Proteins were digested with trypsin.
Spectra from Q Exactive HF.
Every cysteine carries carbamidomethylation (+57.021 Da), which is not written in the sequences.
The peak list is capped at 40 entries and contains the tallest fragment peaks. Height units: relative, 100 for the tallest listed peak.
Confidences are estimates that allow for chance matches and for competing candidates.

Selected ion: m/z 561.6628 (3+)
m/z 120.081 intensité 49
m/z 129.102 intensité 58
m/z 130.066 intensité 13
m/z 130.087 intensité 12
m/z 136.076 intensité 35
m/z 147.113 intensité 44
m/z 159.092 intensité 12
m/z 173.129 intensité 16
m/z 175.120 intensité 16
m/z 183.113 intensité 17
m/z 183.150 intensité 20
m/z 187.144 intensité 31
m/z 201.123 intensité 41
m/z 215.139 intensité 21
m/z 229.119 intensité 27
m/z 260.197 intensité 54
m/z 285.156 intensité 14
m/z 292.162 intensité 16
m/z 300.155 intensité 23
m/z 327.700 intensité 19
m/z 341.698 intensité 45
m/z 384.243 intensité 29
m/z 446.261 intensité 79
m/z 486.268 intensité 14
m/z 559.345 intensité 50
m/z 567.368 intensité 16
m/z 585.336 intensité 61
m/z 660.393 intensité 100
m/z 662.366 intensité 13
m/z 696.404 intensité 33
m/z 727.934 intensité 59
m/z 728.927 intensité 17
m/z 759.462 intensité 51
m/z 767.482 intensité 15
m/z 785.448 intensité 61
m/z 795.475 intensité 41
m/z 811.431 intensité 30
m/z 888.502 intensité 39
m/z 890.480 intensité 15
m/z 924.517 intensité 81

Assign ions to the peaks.
660.39 y6; 924.52 b8; 446.26 y4; 585.34 b5; 785.45 y14(2+); 727.93 y13(2+); 129.10 y1-18; 260.20 y2; 759.46 y7; 559.35 y5; 341.70 b6(2+); 147.11 y1; 795.48 b7; 201.12 a2; 888.50 y8; 187.14 TI-28 internal; 229.12 b2; 300.16 IGE internal; 215.14 TI internal; 767.48 a7; 486.27 b4; 130.09 y1-17

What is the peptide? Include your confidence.
IDTRVPIEVTIGELK
Assignment confidence: almost certain

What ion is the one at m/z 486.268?
The peak at m/z 486.268 belongs to b4, i.e. the first 4 residues (IDTR), charge 1+.

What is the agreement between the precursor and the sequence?
The calculated m/z equals 561.6611; accordingly, the error equals +3.0 ppm.

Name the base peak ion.
m/z: 660.393 | Ion: y6 | Description: the last 6 residues (TIGELK), charge 1+